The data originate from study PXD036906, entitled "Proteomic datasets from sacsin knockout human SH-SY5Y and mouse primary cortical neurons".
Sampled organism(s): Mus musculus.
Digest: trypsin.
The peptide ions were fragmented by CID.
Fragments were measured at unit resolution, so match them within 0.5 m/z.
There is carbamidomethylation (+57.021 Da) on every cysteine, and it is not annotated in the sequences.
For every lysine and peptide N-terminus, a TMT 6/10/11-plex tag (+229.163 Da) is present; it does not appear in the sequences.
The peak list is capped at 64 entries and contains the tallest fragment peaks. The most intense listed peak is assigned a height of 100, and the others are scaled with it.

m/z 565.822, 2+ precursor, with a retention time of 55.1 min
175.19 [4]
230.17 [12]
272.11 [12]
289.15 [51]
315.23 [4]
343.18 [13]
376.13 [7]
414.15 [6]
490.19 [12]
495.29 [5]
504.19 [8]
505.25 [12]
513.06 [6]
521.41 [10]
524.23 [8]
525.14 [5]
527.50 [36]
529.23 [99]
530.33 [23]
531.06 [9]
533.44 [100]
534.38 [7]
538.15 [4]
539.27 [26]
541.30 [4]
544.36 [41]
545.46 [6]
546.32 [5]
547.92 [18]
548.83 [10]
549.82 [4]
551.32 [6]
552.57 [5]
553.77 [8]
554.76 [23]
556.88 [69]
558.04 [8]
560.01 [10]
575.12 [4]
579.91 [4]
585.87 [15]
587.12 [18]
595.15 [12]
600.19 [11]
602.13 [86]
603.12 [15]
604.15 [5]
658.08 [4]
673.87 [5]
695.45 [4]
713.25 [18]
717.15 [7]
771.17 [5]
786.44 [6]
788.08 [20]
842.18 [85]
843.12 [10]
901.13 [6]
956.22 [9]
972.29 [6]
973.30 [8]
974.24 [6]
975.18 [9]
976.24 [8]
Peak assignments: y2 at 289.15, y4 at 531.06, y5 at 602.13, y6 at 717.15, y7 at 788.08, b1 at 343.18, b2 at 414.15, b3 at 529.23, b4 at 600.19, b5 at 713.25, b6 at 842.18, b7 at 956.22, y2-NH3 at 272.11, y4-H2O at 513.06, y7-NH3 at 771.17, a1 at 315.23, precursor-H2O++ at 556.88, b3 isotope at 530.33, y5 isotope at 603.12, b6 isotope at 843.12
Candidates, best first:
  IADAIENR | secure
Modified residues: only the fixed ones; Formula: C45[13C]4H84N13[15N]O16; Monoisotopic mass: 1129.6294 Da; Bond coverage: 7 of 7; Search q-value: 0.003; Source protein: Guanine nucleotide-binding protein-like 3-like protein (Gnl3l, Q6PGG6); Position in protein: 464-471; Residues the ladder does not order: none